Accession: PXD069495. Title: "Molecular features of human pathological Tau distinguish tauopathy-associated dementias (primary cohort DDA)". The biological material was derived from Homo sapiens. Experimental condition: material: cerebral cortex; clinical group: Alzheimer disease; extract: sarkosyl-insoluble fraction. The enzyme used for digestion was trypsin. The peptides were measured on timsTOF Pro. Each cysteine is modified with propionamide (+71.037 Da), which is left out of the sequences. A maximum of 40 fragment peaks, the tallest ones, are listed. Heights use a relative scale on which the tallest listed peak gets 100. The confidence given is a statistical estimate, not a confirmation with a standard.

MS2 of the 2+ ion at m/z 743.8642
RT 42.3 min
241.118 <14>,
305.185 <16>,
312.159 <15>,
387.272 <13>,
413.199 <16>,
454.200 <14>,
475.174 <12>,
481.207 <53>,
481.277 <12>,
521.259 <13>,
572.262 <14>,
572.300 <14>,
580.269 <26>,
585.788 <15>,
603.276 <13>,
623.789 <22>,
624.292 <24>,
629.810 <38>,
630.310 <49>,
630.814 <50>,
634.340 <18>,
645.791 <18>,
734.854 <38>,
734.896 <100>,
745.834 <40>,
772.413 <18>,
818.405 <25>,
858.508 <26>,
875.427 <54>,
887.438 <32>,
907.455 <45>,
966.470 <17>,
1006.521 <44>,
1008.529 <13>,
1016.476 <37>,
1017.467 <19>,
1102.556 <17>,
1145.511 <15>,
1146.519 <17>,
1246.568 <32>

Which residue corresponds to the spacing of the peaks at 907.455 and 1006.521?
A gap of 99.066 fits valine (V), residue mass 99.068.

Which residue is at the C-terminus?
Lysine, written K.

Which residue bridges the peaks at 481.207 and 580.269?
A residue mass of 99.068, that of valine (V), matches the observed gap of 99.062.

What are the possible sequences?
DLN[Deamidated]HVCVISETGK
Estimated confidence: firm

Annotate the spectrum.
y3+ 305.19, b4+ 481.21, y5+ 521.26, y10++ 572.30, b5+ 580.27, y11++ 629.81, y11++ isotope 630.31, y11++ 2nd isotope 630.81, y6+ 634.34, p-H2O++ 734.85, y8+ 907.46, b8+ 966.47, y9+ 1006.52

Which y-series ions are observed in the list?
y3, y5, y6, y8, y9, y10 and y11.